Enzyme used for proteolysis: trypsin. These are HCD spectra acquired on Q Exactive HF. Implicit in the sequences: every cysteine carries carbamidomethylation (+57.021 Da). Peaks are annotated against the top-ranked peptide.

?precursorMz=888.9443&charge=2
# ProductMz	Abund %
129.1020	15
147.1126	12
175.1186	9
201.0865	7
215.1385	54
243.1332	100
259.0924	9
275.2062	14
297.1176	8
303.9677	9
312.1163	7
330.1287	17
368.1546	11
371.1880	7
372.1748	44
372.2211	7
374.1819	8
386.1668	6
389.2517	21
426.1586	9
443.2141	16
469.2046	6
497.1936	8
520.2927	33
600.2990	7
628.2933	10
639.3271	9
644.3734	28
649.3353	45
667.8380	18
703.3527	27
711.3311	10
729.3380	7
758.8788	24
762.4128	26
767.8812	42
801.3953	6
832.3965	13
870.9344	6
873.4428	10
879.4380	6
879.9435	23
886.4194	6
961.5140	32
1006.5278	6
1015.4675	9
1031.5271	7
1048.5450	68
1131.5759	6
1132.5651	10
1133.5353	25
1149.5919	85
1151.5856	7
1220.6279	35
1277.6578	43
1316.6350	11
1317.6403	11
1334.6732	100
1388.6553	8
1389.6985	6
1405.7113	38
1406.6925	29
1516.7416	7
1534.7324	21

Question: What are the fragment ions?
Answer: [(129.1020, "y1-18"), (147.1126, "y1"), (201.0865, "int(EA)"), (215.1385, "a2"), (243.1332, "b2"), (259.0924, "int(EE)"), (275.2062, "y2"), (312.1163, "int(EEA-18)"), (330.1287, "int(EEA)"), (372.1748, "b3"), (372.2211, "y3-17"), (389.2517, "y3"), (443.2141, "b4"), (520.2927, "y4"), (600.2990, "a7"), (628.2933, "b7"), (639.3271, "y12^2"), (649.3353, "y5"), (667.8380, "y13^2"), (703.3527, "y14^2"), (711.3311, "b8-18"), (729.3380, "b8"), (758.8788, "y15-18^2"), (762.4128, "y6"), (767.8812, "y15^2"), (832.3965, "y16^2"), (873.4428, "y7-17"), (879.9435, "p-18^2"), (961.5140, "y8"), (1015.4675, "b11"), (1031.5271, "y9-17"), (1048.5450, "y9"), (1131.5759, "y10-18"), (1132.5651, "y10-17"), (1149.5919, "y10"), (1220.6279, "y11"), (1277.6578, "y12"), (1317.6403, "y13-17"), (1334.6732, "y13"), (1388.6553, "b14"), (1405.7113, "y14"), (1516.7416, "y15-18"), (1534.7324, "y15")]

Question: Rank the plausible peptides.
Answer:
1. LEEAGGATSAQIEMNKK [0.99]

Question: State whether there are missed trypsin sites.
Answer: The count is 1, after K16.

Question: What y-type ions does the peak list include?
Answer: y1, y2, y3, y4, y5, y6, y8, y9, y10, y11, y12, y13, y14, y15 and y16.

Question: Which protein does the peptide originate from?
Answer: Myosin-2 (Myh2, G3UW82), residues 1157 to 1173 (shared; other genes: 2).